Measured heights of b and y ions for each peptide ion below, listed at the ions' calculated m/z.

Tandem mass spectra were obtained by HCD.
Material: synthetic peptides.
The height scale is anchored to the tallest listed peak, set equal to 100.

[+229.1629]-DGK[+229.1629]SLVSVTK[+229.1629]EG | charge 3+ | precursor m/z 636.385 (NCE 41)
345.197|49.00 [b1]
380.242|9.00 [b3²⁺]
402.219|11.00 [b2]
423.758|58.98 [b4²⁺]
480.300|83.01 [b5²⁺]
529.834|71.00 [b6²⁺]
562.340|38.99 [y3]
573.350|96.00 [b7²⁺]
622.884|29.00 [b8²⁺]
663.387|87.01 [y4]
673.408|20.00 [b9²⁺]
759.477|18.99 [b3]
762.456|32.01 [y5]
781.980|40.99 [y11²⁺]
846.509|27.00 [b4]
849.488|100.00 [y6]
948.556|37.01 [y7]
959.593|27.00 [b5]
1058.661|25.00 [b6]
1061.640|13.00 [y8]
1145.693|22.00 [b7]
1148.672|16.00 [y9]
1244.761|5.00 [b8]
1345.809|5.00 [b9]

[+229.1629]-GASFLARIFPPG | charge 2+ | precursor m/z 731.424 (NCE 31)
173.092|17.00 [y2]
270.145|100.00 [y3]
287.192|7.00 [b1]
358.229|10.00 [b2]
445.261|11.00 [b3]
466.779|28.00 [b7²⁺]
523.321|11.00 [b8²⁺]
592.329|9.00 [b4]
596.856|64.01 [b9²⁺]
645.382|46.00 [b10²⁺]
693.908|14.00 [b11²⁺]
705.413|12.00 [b5]
1017.588|11.00 [y9]
1104.620|13.00 [y10]
1175.657|29.00 [y11]
1192.704|29.00 [b9]

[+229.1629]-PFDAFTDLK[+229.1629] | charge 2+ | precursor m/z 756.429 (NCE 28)
376.276|18.99 [y1]
474.291|9.00 [b2]
489.360|96.00 [y2]
589.318|100.00 [b3]
604.387|7.00 [y3]
660.355|12.00 [b4]
705.434|11.00 [y4]
807.424|10.00 [b5]
852.503|10.00 [y5]
908.472|4.00 [b6]
923.540|75.00 [y6]
1023.498|60.01 [b7]
1038.567|7.00 [y7]
1136.583|7.00 [b8]
1185.635|4.00 [y8]

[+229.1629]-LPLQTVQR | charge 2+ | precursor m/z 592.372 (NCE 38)
175.119|20.00 [y1]
303.178|3.00 [y2]
343.254|64.01 [b1]
402.246|3.00 [y3]
421.248|3.00 [y7²⁺]
440.307|2.00 [b2]
503.294|4.00 [y4]
553.391|11.00 [b3]
631.352|6.00 [y5]
681.450|12.00 [b4]
744.436|5.00 [y6]
782.497|12.00 [b5]
841.489|100.00 [y7]
881.566|7.00 [b6]

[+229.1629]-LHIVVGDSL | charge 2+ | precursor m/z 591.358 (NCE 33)
110.071|1.00 [immonium H]
132.102|7.00 [y1]
219.134|31.01 [y2]
334.161|3.00 [y3]
343.254|8.00 [b1]
346.736|100.00 [b4²⁺]
391.182|3.00 [y4]
396.271|30.00 [b5²⁺]
424.781|9.00 [b6²⁺]
480.313|75.98 [b2]
482.295|54.00 [b7²⁺]
490.251|14.00 [y5]
525.811|17.00 [b8²⁺]
589.319|3.00 [y6]
593.397|72.02 [b3]
692.466|64.99 [b4]
791.534|21.00 [b5]
848.556|6.00 [b6]
963.582|11.00 [b7]
1050.615|2.00 [b8]

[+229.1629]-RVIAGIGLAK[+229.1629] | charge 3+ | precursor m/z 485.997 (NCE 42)
193.639|18.99 [b1²⁺]
243.174|6.00 [b2²⁺]
299.716|7.00 [b3²⁺]
335.234|8.00 [b4²⁺]
363.745|45.00 [b5²⁺]
376.276|52.00 [y1]
386.271|13.00 [b1]
420.287|10.00 [b6²⁺]
447.313|100.00 [y2]
448.798|31.01 [b7²⁺]
485.340|4.00 [b2]
486.326|13.00 [y8²⁺]
505.340|7.00 [b8²⁺]
540.858|2.00 [b9²⁺]
560.397|12.00 [y3]
598.424|4.00 [b3]
617.418|39.99 [y4]
669.461|4.00 [b4]
726.482|24.00 [b5]
730.502|2.00 [y5]
787.524|3.00 [y6]
839.566|3.00 [b6]
858.561|2.00 [y7]
896.588|14.00 [b7]
1009.672|2.00 [b8]
1080.709|1.00 [b9]

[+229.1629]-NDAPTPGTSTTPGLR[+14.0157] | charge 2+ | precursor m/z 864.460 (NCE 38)
189.135|22.00 [y1]
344.213|14.00 [b1]
456.293|13.00 [y4]
459.240|100.00 [b2]
500.775|2.00 [y10²⁺]
530.277|39.99 [b3]
557.341|3.00 [y5]
627.330|7.00 [b4]
658.388|2.00 [y6]
728.378|27.00 [b5]
745.420|3.00 [y7]
846.468|2.00 [y8]
882.452|3.00 [b7]
903.489|3.00 [y9]
983.500|4.00 [b8]
1000.542|18.99 [y10]
1070.532|3.00 [b9]
1101.590|3.00 [y11]
1171.579|2.00 [b10]
1198.643|30.00 [y12]
1269.680|26.00 [y13]
1272.627|5.00 [b11]
1384.707|4.00 [y14]
1426.701|2.00 [b13]

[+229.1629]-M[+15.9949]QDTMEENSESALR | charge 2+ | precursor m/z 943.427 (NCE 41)
175.119|100.00 [y1]
288.203|12.00 [y2]
359.240|14.00 [y3]
377.206|10.00 [b1]
446.272|58.98 [y4]
505.264|1.00 [b2]
575.315|11.00 [y5]
620.291|6.00 [b3]
662.347|15.00 [y6]
721.339|7.00 [b4]
776.390|37.01 [y7]
852.379|7.00 [b5]
905.432|29.00 [y8]
981.422|6.00 [b6]
1034.475|13.00 [y9]
1110.464|3.00 [b7]
1165.515|25.00 [y10]
1224.507|1.00 [b8]
1266.563|49.00 [y11]
1381.590|10.00 [y12]
1509.649|9.00 [y13]

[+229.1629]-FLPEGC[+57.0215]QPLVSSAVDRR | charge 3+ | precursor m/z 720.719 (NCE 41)
166.114|30.00 [y2²⁺]
175.119|50.00 [y1]
331.220|22.00 [y2]
352.196|1.00 [y6²⁺]
377.239|52.00 [b1]
445.246|3.00 [y8²⁺]
446.247|1.00 [y3]
490.323|100.00 [b2]
501.788|1.00 [y9²⁺]
550.315|8.00 [y10²⁺]
587.375|3.00 [b3]
703.385|1.00 [y6]
716.418|34.01 [b4]
722.870|4.00 [y13²⁺]
773.440|34.01 [b5]
790.417|6.00 [y7]
835.918|6.00 [y15²⁺]
889.485|3.00 [y8]
892.460|2.00 [y16²⁺]
933.470|14.00 [b6]
993.519|2.00 [b16²⁺]
1061.529|14.00 [b7]
1099.622|3.00 [y10]
1271.666|1.00 [b9]

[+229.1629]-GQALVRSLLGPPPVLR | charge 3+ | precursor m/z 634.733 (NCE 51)
175.119|49.00 [y1]
287.192|10.00 [b1]
288.203|8.00 [y2]
291.192|2.00 [y5²⁺]
368.229|2.00 [y7²⁺]
415.250|31.01 [b2]
427.774|12.00 [b6²⁺]
471.290|14.00 [b7²⁺]
484.324|15.00 [y4]
486.287|66.99 [b3]
527.832|25.00 [b8²⁺]
581.377|18.01 [y5]
584.374|15.00 [b9²⁺]
599.371|66.02 [b4]
612.885|100.00 [b10²⁺]
661.411|14.00 [b11²⁺]
678.430|13.00 [y6]
698.440|18.99 [b5]
735.451|24.00 [y7]
848.535|11.00 [y8]
854.541|4.00 [b6]
961.619|4.00 [y9]
1048.651|7.00 [y10]
1224.763|6.00 [b10]